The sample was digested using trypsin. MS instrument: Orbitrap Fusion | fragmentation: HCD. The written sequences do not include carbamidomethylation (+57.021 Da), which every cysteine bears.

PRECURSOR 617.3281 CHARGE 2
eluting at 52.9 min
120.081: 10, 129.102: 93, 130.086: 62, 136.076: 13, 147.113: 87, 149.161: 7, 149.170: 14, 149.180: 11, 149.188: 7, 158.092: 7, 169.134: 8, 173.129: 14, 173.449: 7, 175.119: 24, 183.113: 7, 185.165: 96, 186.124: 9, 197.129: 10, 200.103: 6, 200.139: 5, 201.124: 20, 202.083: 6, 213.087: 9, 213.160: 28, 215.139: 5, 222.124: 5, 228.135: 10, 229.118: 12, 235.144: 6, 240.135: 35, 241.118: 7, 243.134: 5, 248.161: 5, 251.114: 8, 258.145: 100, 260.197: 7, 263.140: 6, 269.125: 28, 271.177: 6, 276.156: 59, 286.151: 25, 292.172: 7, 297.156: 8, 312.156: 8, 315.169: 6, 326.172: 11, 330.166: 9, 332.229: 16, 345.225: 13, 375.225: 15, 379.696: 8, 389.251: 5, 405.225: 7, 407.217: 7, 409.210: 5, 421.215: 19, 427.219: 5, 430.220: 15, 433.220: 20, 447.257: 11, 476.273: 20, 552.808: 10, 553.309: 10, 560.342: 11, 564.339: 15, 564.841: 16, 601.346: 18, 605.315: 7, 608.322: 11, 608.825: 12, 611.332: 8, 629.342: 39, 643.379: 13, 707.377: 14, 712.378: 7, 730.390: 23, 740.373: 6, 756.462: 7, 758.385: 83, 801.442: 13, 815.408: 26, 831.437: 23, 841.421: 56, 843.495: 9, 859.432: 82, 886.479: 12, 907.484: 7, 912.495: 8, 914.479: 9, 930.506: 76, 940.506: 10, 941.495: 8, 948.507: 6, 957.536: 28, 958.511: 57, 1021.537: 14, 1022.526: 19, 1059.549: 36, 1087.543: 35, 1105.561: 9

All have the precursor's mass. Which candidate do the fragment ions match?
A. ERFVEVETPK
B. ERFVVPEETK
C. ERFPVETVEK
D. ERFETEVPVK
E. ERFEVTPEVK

Answer: C, ERFPVETVEK.

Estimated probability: 99%
Fragment annotation: 147.113 -> y1; 276.156 -> y2; 375.225 -> y3; 476.273 -> y4; 605.315 -> y5; 801.442 -> y7; 948.507 -> y8; 552.808 -> y9^2; 286.151 -> b2; 433.220 -> b3; 629.342 -> b5; 758.385 -> b6; 379.696 -> b6^2; 859.432 -> b7; 430.220 -> b7^2; 1087.543 -> b9; 129.102 -> y1-18; 130.086 -> y1-17; 258.145 -> y2-18; 269.125 -> b2-17; 611.332 -> b5-18; 740.373 -> b6-18; 841.421 -> b7-18; 421.215 -> b7-18^2; 405.225 -> a3; 601.346 -> a5; 730.390 -> a6; 831.437 -> a7; 1059.549 -> a9; 608.322 -> precursor-18^2; 169.134 -> PV-28 internal; 173.129 -> TV-28 internal; 183.113 -> TV-18 internal; 197.129 -> PV internal; 201.124 -> TV internal; 229.118 -> VE internal; 312.156 -> VET-18 internal; 326.172 -> PVE internal; 330.166 -> VET internal; 427.219 -> PVET internal; 120.081 -> imm. F; 553.309 -> y9^2+i; 608.825 -> precursor-18^2+i